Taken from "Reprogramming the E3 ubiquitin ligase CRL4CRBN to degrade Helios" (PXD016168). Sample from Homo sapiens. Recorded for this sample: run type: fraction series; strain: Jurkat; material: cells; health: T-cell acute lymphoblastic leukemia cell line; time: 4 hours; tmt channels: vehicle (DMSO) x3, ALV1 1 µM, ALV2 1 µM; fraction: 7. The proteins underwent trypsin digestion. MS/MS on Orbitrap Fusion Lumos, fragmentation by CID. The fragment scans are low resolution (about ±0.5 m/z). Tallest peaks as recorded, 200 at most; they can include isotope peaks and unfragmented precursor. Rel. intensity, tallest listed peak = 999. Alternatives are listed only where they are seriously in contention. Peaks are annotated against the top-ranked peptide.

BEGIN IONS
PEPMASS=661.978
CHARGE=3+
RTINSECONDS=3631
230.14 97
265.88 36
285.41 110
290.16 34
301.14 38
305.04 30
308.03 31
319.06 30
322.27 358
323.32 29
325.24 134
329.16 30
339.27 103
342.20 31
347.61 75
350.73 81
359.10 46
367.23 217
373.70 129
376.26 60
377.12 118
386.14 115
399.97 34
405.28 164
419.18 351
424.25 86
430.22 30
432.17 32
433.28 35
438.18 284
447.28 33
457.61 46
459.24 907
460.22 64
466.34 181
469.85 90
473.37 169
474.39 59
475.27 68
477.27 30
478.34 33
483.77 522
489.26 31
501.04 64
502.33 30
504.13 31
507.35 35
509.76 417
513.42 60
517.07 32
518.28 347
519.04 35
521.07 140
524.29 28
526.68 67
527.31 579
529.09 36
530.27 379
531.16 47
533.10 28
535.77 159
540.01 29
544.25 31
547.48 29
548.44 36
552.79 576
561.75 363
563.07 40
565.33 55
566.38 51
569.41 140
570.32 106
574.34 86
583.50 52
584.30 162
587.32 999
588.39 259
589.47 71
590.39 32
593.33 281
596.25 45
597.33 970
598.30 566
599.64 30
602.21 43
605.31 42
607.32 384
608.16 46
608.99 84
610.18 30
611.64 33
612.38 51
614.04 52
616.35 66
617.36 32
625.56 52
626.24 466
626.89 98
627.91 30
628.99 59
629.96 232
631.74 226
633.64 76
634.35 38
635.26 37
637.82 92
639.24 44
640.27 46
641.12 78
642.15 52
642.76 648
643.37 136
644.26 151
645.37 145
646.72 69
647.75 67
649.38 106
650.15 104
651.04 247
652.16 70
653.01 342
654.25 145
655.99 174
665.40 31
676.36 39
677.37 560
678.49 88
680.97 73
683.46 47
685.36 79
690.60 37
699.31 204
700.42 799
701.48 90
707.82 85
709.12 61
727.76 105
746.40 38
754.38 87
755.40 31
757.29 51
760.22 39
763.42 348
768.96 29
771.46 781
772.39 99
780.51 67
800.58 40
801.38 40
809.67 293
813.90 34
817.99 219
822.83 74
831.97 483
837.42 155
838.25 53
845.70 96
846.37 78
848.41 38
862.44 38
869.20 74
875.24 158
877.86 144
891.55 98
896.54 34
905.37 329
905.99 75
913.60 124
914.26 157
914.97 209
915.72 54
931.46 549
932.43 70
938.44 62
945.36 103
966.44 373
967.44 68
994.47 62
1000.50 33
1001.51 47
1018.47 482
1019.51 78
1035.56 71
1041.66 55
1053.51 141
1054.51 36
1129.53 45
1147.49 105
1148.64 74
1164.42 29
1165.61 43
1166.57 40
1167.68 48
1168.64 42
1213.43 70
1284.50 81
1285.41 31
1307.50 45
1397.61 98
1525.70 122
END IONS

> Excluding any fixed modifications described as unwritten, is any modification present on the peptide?
Yes. Present: a TMT 6/10/11-plex tag on the N-terminus, carbamidomethylation on C4 and carbamidomethylation on C7.

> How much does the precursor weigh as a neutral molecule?
Applying (m/z − 1.00728) × 3 yields 1982.912 Da.

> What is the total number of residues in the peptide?
Its length is 13 residues.

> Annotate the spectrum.
322.27 [y2 +FR], 459.24 [y3 +H], 230.14 [y3 2+], 587.32 [y4 +Q], 700.42 [y5 +L], 350.73 [y5 2+], 771.46 [y6 +A], 386.14 [y6 2+], 931.46 [y7 +C[Carbamidomethyl]], 466.34 [y7 2+], 1018.47 [y8 +S], 509.76 [y8 2+], 1147.49 [y9 +E], 574.34 [y9 2+], 1307.50 [y10 +C[Carbamidomethyl]], 727.76 [y11 2+ +F], 809.67 [y12 2+ +Y], 367.23 [b1 +[TMT6plex]-H], 530.27 [b2 +Y], 677.37 [b3 +F], 837.42 [b4 +C[Carbamidomethyl]], 419.18 [b4 2+], 966.44 [b5 +E], 483.77 [b5 2+], 1053.51 [b6 +S], 527.31 [b6 2+], 1213.43 [b7 +C[Carbamidomethyl]], 607.32 [b7 2+], 1284.50 [b8 +A], 642.76 [b8 2+], 1397.61 [b9 +L], 699.31 [b9 2+], 1525.70 [b10 +Q], 763.42 [b10 2+], 831.97 [b11 2+ +H], 905.37 [b12 2+ +F], 518.28 [b6-H2O 2+], 502.33 [a2], 649.38 [a3], 339.27 [a1 or b3 2+], 754.38 [b10-H2O 2+ or y6-NH3], 655.99 [precursor-H2O 3+], 460.22 [y3 isotope], 531.16 [b2 isotope], 588.39 [y4 isotope], 678.49 [b3 isotope], 701.48 [y5 isotope], 772.39 [y6 isotope], 838.25 [b4 isotope], 932.43 [y7 isotope], 967.44 [b5 isotope], 1019.51 [y8 isotope], 1054.51 [b6 isotope], 1148.64 [y9 isotope], 1285.41 [b8 isotope]

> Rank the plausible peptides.
[TMT6plex]-HYFC[Carbamidomethyl]ESC[Carbamidomethyl]ALQHFR
Confidence in the match: almost certain, 99%

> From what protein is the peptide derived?
E3 ubiquitin-protein ligase RNF113A (RNF113A, O15541), residues 279 to 291.

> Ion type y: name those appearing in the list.
y2, y3, y4, y5, y6, y7, y8, y9, y10, y11 and y12.